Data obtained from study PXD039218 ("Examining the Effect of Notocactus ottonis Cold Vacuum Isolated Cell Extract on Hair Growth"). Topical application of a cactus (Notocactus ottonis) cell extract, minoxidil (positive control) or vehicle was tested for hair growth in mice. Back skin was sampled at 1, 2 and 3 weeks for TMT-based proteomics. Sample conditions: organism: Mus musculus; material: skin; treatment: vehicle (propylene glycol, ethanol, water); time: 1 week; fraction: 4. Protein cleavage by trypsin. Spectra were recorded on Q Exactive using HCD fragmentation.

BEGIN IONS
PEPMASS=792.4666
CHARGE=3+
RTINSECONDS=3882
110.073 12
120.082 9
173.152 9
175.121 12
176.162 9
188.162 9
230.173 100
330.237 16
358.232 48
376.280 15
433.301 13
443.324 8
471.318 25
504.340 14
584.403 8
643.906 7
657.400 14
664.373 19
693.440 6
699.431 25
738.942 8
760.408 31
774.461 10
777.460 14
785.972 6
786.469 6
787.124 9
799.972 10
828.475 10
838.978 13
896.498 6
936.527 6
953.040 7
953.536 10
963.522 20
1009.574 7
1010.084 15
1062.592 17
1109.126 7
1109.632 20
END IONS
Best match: (+229.16)-QILDEAGK(+229.16)VGELC(+57.02)AGK(+229.16)
Certainty: 99%
Formula: C95[13C]12H182N23[15N]3O31S
Mass error: +11.8 ppm
Bonds covered: 13 of 15
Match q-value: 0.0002
Source protein: Vinculin (Vcl, Q64727)
Observed mass: 2374.378 Da
Order not fixed by the main ion series: G7-K8, G10-E11
What each peak is:
mz,ion
376.280,y1
433.301,y2
504.340,y3
664.373,y4
777.460,y5
963.522,y7
1062.592,y8
738.942,y10(2+)
774.461,y11(2+)
838.978,y12(2+)
896.498,y13(2+)
953.040,y14(2+)
1009.574,y15(2+)
358.232,b1
471.318,b2
584.403,b3
699.431,b4
828.475,b5
657.400,b8(2+)
799.972,b11(2+)
936.527,b13(2+)
330.237,a1
443.324,a2
786.469,precursor-18(3+)
230.173,tag ion
953.536,y14(2+) M+1
1010.084,y15(2+) M+1